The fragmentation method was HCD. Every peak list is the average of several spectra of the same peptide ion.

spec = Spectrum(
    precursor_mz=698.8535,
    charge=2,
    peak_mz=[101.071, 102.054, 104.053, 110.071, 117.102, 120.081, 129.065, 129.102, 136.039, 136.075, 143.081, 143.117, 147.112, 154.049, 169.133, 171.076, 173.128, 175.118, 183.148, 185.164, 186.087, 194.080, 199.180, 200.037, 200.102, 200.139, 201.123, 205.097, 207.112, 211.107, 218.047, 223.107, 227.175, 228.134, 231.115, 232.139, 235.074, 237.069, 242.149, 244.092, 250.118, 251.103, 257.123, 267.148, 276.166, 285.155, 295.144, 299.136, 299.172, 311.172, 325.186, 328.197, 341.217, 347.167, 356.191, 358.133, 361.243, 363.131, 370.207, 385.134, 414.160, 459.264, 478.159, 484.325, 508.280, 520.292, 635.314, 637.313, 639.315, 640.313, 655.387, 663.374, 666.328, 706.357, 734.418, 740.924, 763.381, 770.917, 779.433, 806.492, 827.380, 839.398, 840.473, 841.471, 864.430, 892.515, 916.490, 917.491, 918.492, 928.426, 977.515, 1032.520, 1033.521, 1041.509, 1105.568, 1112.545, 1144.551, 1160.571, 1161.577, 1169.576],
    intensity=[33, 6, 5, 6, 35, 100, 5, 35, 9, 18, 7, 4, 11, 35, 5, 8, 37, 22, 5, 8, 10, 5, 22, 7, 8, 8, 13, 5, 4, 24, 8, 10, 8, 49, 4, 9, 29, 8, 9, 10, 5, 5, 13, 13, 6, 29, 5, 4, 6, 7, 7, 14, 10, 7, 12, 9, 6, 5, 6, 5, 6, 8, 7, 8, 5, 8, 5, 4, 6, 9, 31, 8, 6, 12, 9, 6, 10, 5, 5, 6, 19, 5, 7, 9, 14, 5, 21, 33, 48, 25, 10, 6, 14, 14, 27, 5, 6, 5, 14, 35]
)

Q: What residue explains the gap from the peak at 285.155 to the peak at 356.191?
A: The gap equals 71.036 and corresponds to alanine (A), which has a residue mass of 71.037.

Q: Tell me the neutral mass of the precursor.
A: From (m/z − 1.00728) × 2 we get 1395.692 Da.

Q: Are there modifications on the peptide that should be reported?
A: Yes. Reportable: oxidation on M10.

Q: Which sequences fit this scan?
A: VQGALTGMMM(+15.99)TLK, 90%; else VQGALTGMM(+15.99)MTLK, 10%
These differ only in where the modification sits.

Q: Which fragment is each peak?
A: 101.071: Imm-Q; 104.053: Imm-M; 129.102: y1-18; 147.112: y1; 200.139: a2; 211.107: b2-17; 228.134: b2; 242.149: internal-GAL; 257.123: internal-QGA; 285.155: b3; 328.197: a4; 356.191: b4; 361.243: y3; 370.207: internal-QGAL; 508.280: y4; 639.315: y5; 640.313: y12-18(2+); 706.357: y6-64; 763.381: y7-64; 827.380: y7; 864.430: y8-64; 928.426: y8; 977.515: y9-64; 1041.509: y9; 1105.568: y11-64; 1112.545: y10; 1169.576: y11

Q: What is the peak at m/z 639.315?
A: The peak at m/z 639.315 belongs to y5, i.e. the last 5 residues (MMTLK), charge 1+.

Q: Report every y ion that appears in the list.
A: y1, y3, y4, y5, y7, y8, y9, y10 and y11.

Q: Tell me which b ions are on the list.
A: b2, b3 and b4.